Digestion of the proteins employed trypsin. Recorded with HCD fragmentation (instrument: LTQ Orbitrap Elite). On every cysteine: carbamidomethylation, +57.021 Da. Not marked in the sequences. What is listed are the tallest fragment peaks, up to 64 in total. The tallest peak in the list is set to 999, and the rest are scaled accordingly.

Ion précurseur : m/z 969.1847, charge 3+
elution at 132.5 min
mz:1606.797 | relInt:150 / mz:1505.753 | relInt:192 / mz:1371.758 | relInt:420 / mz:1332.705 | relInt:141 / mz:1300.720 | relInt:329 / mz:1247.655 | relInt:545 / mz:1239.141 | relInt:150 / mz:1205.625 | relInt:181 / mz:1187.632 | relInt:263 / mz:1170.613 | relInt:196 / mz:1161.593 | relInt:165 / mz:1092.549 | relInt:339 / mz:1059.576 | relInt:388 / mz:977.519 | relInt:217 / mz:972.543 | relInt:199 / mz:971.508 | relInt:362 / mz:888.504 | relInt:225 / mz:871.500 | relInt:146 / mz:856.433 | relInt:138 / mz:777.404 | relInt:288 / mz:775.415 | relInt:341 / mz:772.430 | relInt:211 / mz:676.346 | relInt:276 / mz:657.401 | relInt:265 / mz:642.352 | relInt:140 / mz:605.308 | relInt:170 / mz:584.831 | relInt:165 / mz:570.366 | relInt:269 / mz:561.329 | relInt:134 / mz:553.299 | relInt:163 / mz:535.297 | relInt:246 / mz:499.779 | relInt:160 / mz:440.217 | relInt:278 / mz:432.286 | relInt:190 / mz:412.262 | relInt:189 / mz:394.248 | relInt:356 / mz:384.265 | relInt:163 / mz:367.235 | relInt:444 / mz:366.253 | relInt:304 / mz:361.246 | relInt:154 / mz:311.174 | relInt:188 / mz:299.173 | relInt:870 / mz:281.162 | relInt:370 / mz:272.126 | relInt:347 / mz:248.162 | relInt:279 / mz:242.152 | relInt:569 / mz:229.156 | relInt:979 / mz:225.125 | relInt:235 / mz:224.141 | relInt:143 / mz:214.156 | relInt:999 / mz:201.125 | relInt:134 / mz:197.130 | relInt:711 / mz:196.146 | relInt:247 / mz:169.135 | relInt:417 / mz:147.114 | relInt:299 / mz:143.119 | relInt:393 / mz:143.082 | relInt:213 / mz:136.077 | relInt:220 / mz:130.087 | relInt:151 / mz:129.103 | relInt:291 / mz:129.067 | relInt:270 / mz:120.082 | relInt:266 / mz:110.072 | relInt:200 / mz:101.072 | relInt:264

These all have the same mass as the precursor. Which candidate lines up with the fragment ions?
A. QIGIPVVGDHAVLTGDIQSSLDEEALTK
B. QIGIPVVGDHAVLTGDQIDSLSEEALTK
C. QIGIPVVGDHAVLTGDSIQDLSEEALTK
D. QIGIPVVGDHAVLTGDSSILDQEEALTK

The answer is B. b and y ions matched: 14 for A, 17 for B, 14 for C and 13 for D.

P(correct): 99%
Labelled peaks: 101.072 [a(1)+], 110.072 [immonium H], 129.103 [y(1)-H2O+], 130.087 [y(1)-NH3+], 147.114 [y(1)+], 169.135 [internal PV-CO], 197.130 [internal PV], 201.125 [internal SL], 214.156 [a(2)+], 224.141 [b(2)-H2O+], 225.125 [b(2)-NH3+], 242.152 [b(2)+], 248.162 [y(2)+], 272.126 [internal VGD], 281.162 [y(5)++], 299.173 [b(3)+], 361.246 [y(3)+], 367.235 [internal GIPV], 384.265 [a(4)+], 394.248 [b(4)-H2O+], 412.262 [b(4)+], 432.286 [y(4)+], 499.779 [b(10)-H2O++], 535.297 [b(11)-H2O++], 561.329 [y(5)+], 584.831 [b(12)-H2O++], 605.308 [internal PVVGDH], 777.404 [y(7)+], 977.519 [y(9)+], 1092.549 [y(10)+], 1187.632 [y(11)-H2O+], 1205.625 [y(11)+], 1239.141 [y(24)-NH3++], 1247.655 [y(24)++], 1332.705 [y(26)++], 1505.753 [y(14)+], 1606.797 [y(15)+]